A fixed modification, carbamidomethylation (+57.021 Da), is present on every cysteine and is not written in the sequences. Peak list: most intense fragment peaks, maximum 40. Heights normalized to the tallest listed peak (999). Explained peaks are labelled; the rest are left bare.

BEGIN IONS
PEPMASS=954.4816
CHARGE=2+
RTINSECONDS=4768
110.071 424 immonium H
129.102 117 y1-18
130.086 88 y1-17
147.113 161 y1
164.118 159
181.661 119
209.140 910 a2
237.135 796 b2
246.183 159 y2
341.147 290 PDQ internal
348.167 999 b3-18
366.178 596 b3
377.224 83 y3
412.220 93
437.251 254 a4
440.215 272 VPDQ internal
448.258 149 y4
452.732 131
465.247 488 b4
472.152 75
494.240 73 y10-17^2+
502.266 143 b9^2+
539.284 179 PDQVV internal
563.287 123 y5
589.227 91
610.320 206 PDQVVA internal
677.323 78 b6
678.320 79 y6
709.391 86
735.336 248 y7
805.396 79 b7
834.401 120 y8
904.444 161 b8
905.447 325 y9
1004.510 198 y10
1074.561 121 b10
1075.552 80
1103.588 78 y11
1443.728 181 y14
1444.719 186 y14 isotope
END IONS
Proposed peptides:
#1 HVEVPDQVVAVGDDAMVK, confident
Modified residues: none; Elemental formula: C82H134N22O28S; Calculated monoisotopic mass: 1906.9459 Da; Mass error: +1.5 ppm; Explained intensity: 91%; Bonds covered: 15 of 17; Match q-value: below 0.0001; Taxon: Mycobacterium tuberculosis; Residues whose order the peaks leave open: H1-V2, P5-D6

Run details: Organism: Mycobacterium tuberculosis H37Rv. Peptides were generated by digestion with trypsin. The data come from Orbitrap Eclipse.